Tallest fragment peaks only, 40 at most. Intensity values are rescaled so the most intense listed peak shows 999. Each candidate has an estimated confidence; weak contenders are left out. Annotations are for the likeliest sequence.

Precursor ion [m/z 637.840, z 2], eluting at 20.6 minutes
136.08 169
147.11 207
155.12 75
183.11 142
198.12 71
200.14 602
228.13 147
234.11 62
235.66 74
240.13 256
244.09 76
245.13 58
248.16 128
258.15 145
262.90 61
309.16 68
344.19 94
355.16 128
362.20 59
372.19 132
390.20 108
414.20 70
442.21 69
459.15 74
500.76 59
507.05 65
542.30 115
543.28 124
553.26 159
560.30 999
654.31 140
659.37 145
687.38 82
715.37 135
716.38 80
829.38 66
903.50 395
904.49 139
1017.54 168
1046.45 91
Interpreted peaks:
ion	m/z
y1	147.11
b2-H2O	240.13
int(EN)	244.09
int(PF)	245.13
y2	248.16
b2	258.15
a3	344.19
b3-NH3	355.16
y3	362.20
b3	372.19
y9-NH3++	500.76
y5-H2O	542.30
y5-NH3	543.28
y5	560.30
y6	659.37
a6	687.38
b6	715.37
y8	903.50
y9	1017.54
Possible identities:
* KENPFVPTNTK: 99%
Intensity explained: 58% | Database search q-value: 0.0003 | Residues the ladder does not order: K1-E2, P4-F5, P7-T8
Looks chimeric with: NLDNYTYNEK/2 at m/z 637.29, with b2 228.13, y3 390.20, y4 553.26, y5 654.31, y8 1046.45

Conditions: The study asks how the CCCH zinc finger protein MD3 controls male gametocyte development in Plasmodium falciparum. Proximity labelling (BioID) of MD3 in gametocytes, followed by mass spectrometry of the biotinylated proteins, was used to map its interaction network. Recorded for this sample: organism: Plasmodium falciparum. Cleavage enzyme: trypsin. The data were collected using HCD fragmentation.